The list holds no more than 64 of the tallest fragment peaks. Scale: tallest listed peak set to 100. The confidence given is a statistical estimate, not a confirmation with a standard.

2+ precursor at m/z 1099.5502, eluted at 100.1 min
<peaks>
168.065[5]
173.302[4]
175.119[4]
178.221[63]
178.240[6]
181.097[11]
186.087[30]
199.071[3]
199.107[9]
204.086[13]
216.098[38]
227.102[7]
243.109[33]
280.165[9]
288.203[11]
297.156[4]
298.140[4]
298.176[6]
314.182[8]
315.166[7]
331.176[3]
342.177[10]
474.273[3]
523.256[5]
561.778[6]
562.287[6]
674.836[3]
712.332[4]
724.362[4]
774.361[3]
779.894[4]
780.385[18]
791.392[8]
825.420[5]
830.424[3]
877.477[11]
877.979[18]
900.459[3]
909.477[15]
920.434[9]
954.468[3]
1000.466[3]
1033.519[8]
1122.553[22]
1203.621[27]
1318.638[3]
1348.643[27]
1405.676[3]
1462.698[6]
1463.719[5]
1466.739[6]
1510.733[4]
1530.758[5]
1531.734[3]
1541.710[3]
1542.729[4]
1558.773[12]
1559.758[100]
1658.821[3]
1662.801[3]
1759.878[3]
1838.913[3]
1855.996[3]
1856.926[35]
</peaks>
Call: NAGVPTVPGSDGLLQ(deam)STEEAVR
Estimated confidence: 99%
Also possible: none close
Monoisotopic mass: 2197.0863 Da
Explained intensity: 51%
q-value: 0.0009
Assignments:
175.119 → y1
181.097 → int(PT-H2O)
186.087 → b2
199.107 → int(PT)
243.109 → b3
280.165 → int(VPT-H2O)
298.176 → int(VPT)
314.182 → a4
342.177 → b4
474.273 → y4
523.256 → b6-NH3
774.361 → y7-NH3
780.385 → y15^2+
791.392 → y7
920.434 → y8
1033.519 → y9
1203.621 → y11
1318.638 → y12
1405.676 → y13
1462.698 → y14
1542.729 → y15-NH3
1559.758 → y15
1658.821 → y16
1759.878 → y17
1838.913 → y18-H2O
1856.926 → y18

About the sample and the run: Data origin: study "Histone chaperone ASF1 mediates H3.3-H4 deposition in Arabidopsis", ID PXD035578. The origin of the sample is Arabidopsis thaliana. Experimental condition: strain: Col-0; method: IP-MS, 140 min gradient, Orbitrap. Digested with trypsin. Fragmented using HCD.